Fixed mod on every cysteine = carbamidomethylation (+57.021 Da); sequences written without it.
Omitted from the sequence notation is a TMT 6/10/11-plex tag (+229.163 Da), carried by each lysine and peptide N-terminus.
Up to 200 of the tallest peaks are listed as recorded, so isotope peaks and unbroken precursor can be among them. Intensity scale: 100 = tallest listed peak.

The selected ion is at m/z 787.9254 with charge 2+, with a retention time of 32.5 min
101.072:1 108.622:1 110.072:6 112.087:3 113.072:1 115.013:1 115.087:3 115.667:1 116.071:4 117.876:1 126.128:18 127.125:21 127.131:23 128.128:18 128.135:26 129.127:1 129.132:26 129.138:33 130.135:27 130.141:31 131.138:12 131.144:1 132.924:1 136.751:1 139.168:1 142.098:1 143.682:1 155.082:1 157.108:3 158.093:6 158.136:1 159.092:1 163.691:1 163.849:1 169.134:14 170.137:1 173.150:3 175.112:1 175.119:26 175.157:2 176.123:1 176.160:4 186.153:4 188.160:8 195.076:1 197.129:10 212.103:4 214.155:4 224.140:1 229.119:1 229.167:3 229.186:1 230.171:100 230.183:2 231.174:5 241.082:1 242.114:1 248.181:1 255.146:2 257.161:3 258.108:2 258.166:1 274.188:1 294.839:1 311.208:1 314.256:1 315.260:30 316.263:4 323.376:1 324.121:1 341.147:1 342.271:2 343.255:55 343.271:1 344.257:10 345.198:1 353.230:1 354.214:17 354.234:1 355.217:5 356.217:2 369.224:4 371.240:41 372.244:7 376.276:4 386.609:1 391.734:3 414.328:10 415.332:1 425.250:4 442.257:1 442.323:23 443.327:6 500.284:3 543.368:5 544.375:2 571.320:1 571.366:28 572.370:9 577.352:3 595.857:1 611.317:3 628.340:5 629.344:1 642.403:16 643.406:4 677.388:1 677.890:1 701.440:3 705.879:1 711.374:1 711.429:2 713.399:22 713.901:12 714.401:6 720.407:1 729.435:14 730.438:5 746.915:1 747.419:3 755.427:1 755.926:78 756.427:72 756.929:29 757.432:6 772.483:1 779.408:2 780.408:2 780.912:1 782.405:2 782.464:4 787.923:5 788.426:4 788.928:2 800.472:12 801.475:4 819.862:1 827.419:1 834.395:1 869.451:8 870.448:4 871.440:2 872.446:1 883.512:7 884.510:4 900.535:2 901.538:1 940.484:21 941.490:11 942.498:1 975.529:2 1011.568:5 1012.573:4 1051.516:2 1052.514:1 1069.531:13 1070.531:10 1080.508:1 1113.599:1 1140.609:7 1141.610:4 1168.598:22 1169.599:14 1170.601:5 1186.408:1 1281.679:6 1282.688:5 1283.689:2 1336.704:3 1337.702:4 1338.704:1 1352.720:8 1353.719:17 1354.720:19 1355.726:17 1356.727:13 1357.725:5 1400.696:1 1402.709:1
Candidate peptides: {"LVEASAM[+15.9949]QEPVR": "99%"}
PTMs: oxidation on M7
Error: +1.6 ppm
Matched intensity: 78%
Backbone bonds with an ion: 11 of 11
Fragment ions:
175.12  y1
274.19  y2
371.24  y3
500.28  y4
628.34  y5
343.26  b1
442.32  b2
571.37  b3
642.40  b4
729.44  b5
800.47  b6
157.11  y1-18
158.09  y1-17
257.16  y2-17
353.23  y3-18
354.21  y3-17
611.32  y5-17
711.37  y6-64
869.45  y8-64
940.48  y9-64
1069.53  y10-64
1168.60  y11-64
711.43  b5-18
782.46  b6-18
883.51  b7-64
1011.57  b8-64
1140.61  b9-64
315.26  a1
414.33  a2
543.37  a3
701.44  a5
755.93  prec-64^2+
779.41  prec-17^2+
787.92  prec^2+
101.07  immonium Q
112.09  immonium R-17
230.17  whole tag
126.13  reporter
127.13  reporter
127.13  reporter
128.13  reporter
128.14  reporter
129.13  reporter
129.13  reporter
129.14  reporter
130.14  reporter
130.14  reporter
131.14  reporter
131.14  reporter
176.12  y1 M+1
231.17  whole tag M+1
258.17  y2-17 M+1
316.26  a1 M+1
344.26  b1 M+1
355.22  y3-17 M+1
372.24  y3 M+1
415.33  a2 M+1
443.33  b2 M+1
544.38  a3 M+1
572.37  b3 M+1
629.34  y5 M+1
643.41  b4 M+1
730.44  b5 M+1
756.43  prec-64^2+ M+1
756.93  prec-64^2+ M+2
757.43  prec-64^2+ M+3
788.43  prec^2+ M+1
788.93  prec^2+ M+2
801.48  b6 M+1
870.45  y8-64 M+1
884.51  b7-64 M+1
941.49  y9-64 M+1
942.50  y9-64 M+2
1012.57  b8-64 M+1
1070.53  y10-64 M+1
1141.61  b9-64 M+1
1169.60  y11-64 M+1
1170.60  y11-64 M+2

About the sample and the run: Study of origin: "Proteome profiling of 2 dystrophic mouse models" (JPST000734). Sampled organism(s): Mus musculus. Recorded for this sample: strain: C57BL/6 background; material: tibialis anterior muscle; health: mixed: healthy and Duchenne muscular dystrophy models; multiplexed genotypes: wild type, mdx, mdx52 (3 mice each); fraction: IEF fraction 49. The peptides come from proteins digested with trypsin. Note that the data were acquired on Q Exactive with HCD fragmentation.